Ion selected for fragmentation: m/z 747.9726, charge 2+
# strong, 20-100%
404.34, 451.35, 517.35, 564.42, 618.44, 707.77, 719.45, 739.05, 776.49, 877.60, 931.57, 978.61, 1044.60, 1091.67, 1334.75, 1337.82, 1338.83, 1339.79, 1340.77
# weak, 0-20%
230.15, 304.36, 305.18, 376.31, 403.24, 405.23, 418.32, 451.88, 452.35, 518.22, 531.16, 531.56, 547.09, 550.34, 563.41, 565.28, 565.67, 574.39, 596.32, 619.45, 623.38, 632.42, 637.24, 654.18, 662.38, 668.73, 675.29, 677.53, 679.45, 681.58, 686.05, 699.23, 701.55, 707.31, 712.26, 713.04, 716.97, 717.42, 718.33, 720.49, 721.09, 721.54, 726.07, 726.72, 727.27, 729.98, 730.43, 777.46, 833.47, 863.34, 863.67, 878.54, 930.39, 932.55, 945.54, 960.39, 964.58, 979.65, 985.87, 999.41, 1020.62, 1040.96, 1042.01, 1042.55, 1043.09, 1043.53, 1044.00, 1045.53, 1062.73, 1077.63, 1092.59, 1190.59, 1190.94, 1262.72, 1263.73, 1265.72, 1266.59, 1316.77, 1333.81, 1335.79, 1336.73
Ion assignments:
ion	m/z
y1 +K[+304.2071]	451.35
y2 +I	564.42
y3 +D	679.45
y4 +P	776.49
y5 +T	877.60
y6 +T	978.61
y7 +L	1091.67
b1 +[+304.2071]-V	404.34
b2 +L	517.35
b3 +T	618.44
b4 +T	719.45
b6 +PD	931.57
b7 +I	1044.60
y3-17	662.38
b4-18	701.55
a1	376.31
precursor-18^2+	739.05
b1 M+1	405.23
b2 M+1	518.22
y2 M+1	565.28
b3 M+1	619.45
b4 M+1	720.49
y4 M+1	777.46
y5 M+1	878.54
b6 M+1	932.55
y6 M+1	979.65
b7 M+1	1045.53
y7 M+1	1092.59
Proposed sequence: [+304.2071]-VLTTPDIK[+304.2071] (0.99)
Modified residues: a TMTpro tag on the N-terminus and a TMTpro tag on K8; Elemental formula: C56[13C]14H121N11[15N]4O19; Precursor error: -0.5 ppm; Matched intensity: 57%; Backbone bonds with an ion: 7 of 7; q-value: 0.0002; From protein: ABC transport protein BldKB (KY5_5222c, A0A291QEL2); Residues the ladder does not order: none

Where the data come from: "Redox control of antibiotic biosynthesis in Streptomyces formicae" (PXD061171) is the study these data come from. The sample under study is from Streptomyces formicae. Sample details: material: whole-cell biomass; medium: SFM agar; time: 5 days growth. The proteins were cleaved with trypsin. Acquisition: CID on Orbitrap Eclipse. Expect fragment mass errors of up to 0.5 m/z.